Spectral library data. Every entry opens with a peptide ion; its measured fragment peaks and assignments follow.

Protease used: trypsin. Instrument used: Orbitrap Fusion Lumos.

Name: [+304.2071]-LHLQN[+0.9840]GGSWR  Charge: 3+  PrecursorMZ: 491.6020
110.071:0.587 [imm(H)]
175.119:0.177 [y1]
223.155:0.062
226.155:0.068
226.822:0.489
230.170:0.050
235.119:0.123
253.130:0.051 [y4++]
254.150:0.096
264.185:0.229
278.183:0.567 [b2++]
305.214:0.160 [intact tag]
308.703:0.077
323.227:0.108
334.726:0.077 [b3++]
363.234:0.146
377.232:0.250
390.304:0.194 [a1]
398.754:0.084 [b4++]
406.260:0.209
417.298:0.061
418.299:1.000 [b1]
433.272:0.053
441.755:0.118
451.320:0.129
505.250:0.074 [y4]
519.346:0.619
527.362:0.177 [a2]
528.254:0.117 [y9++]
537.277:0.077
546.357:0.078
555.358:0.617 [b2]
562.273:0.708 [y5]
614.382:0.058
615.387:0.111
617.394:0.156
631.295:0.064
640.448:0.036 [a3]
660.274:0.120 [y6-NH3]
668.440:0.073 [b3]
677.300:0.593 [y6]
727.466:0.033
728.470:0.101
730.475:0.034
745.341:0.045
746.309:0.033
787.348:0.058 [y7-H2O]
788.335:0.226 [y7-NH3]
805.356:0.385 [y7]
822.518:0.031
827.535:0.065
918.440:0.151 [y8]
1155.800:0.045
ID confidence: secure

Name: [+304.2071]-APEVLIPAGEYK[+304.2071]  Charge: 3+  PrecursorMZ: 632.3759
141.102:0.095 [internal PA-CO]
169.097:0.096 [internal PA]
226.118:0.085 [internal PAG]
226.825:0.111
227.103:0.019 [internal PE]
230.170:0.032
233.181:0.016
258.108:0.036 [internal AGE]
268.165:0.069
287.680:0.017
305.214:0.069 [intact tag]
310.173:0.052
327.166:0.052
348.255:0.047 [a1]
351.210:0.060
355.161:0.144 [internal PAGE]
358.698:0.092
375.248:0.054
376.251:0.420 [b1]
407.753:0.027
415.742:0.025
439.254:0.025 [internal PEVL]
444.254:0.035
450.318:0.037
451.319:0.332 [y1]
475.767:0.022 [y6-H2O++]
484.271:0.029
484.771:0.284 [y6++]
518.226:0.023 [internal PAGEY]
548.300:0.037
551.303:0.019
574.350:0.034 [a3]
586.823:0.023
601.345:0.054
602.346:0.516 [b3]
613.381:0.049
614.382:0.354 [y2]
619.337:0.238
652.342:0.022
673.422:0.085 [a4]
700.413:0.102
701.414:1.000 [b4]
709.387:0.015
725.416:0.017 [y3-H2O]
743.425:0.074 [y3]
773.411:0.017
786.503:0.055 [a5]
799.443:0.038
800.446:0.355 [y4]
813.496:0.071
814.498:0.837 [b5]
871.483:0.195 [y5]
881.468:0.029
886.495:0.156
887.498:0.278
899.588:0.028 [a6]
926.583:0.019
927.584:0.167 [b6]
950.529:0.026 [y6-H2O]
967.533:0.059
968.536:0.501 [y6]
972.591:0.025
999.575:0.025
1000.584:0.076
ID confidence: secure

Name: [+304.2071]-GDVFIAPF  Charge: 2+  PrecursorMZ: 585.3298
120.081:0.057 [imm(F)]
169.097:0.050 [internal AP]
176.846:0.027
226.815:0.305
226.831:0.200
243.405:0.029
263.121:0.052
263.138:0.841 [y2]
266.284:0.026
334.175:0.052 [y3]
338.093:0.027
477.262:0.263 [b2]
529.816:0.023
548.333:0.033 [a3]
576.330:0.525 [b3]
695.404:0.207 [a4]
723.317:0.052
723.398:1.000 [b4]
745.426:0.051
808.489:0.099 [a5]
836.481:0.257 [b5]
907.520:0.084 [b6]
994.908:0.030
ID confidence: secure